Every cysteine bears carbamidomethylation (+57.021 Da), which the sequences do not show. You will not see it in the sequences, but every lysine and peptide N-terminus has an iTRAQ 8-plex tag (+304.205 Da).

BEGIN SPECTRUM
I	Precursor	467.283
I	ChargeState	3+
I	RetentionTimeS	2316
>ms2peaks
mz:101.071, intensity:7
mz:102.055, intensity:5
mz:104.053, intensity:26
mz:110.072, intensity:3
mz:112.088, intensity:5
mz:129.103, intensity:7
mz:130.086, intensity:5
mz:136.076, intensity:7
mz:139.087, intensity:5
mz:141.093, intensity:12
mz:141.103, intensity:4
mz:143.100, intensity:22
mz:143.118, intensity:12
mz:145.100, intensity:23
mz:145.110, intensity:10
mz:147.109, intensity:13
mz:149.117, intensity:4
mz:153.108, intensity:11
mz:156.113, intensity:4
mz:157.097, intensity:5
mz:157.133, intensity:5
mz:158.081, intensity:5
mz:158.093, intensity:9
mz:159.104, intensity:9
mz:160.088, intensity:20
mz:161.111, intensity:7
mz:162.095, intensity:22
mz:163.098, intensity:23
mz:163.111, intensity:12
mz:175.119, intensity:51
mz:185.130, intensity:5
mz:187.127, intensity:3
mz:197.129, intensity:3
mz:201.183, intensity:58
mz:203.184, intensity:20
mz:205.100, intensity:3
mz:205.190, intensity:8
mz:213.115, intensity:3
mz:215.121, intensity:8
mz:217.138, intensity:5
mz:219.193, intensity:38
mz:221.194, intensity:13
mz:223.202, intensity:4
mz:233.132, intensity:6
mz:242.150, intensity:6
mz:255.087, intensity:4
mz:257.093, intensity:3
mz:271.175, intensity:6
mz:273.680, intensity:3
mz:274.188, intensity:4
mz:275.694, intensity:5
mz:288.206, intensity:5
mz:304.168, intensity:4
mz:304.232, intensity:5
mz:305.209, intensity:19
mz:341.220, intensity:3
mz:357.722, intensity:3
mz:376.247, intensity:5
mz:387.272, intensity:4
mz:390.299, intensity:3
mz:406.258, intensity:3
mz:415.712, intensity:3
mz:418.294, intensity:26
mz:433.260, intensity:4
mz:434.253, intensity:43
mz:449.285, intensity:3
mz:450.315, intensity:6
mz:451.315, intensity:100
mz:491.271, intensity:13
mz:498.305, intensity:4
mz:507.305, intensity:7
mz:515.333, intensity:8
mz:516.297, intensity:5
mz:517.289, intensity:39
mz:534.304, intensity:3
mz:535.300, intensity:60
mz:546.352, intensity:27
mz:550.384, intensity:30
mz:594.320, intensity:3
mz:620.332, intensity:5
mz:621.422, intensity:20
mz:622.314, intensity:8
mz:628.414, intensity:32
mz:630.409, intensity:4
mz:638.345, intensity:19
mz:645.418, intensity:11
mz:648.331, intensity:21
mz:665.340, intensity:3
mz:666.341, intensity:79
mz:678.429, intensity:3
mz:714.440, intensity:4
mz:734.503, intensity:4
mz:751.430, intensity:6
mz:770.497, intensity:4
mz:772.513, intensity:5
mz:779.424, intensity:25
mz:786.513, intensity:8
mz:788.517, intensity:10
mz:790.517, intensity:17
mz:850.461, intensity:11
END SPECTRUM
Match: ETMLAVK
Conf.: 0.99
PTMs: only the fixed ones
Elemental formula: C48[13C]14H110N14[15N]2O17S
Intensity explained: 40%
Cleavages seen: 6 of 6
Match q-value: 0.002
Marked peaks:
451.315 → y1
666.341 → b3
535.300 → b2
434.253 → b1
517.289 → b2-H2O
550.384 → y2
104.053 → imm. M
779.424 → b4
648.331 → b3-H2O
621.422 → y3
305.209 → cleaved tag
638.345 → a3
850.461 → b5
507.305 → a2
751.430 → a4
275.694 → y2^2
102.055 → imm. E
734.503 → y4
406.258 → a1

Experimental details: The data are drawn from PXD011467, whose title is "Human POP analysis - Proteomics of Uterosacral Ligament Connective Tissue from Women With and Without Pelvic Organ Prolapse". Material from Homo sapiens was analysed. The sample: material: uterosacral ligament connective tissue. Digest: trypsin. Recorded on Q Exactive.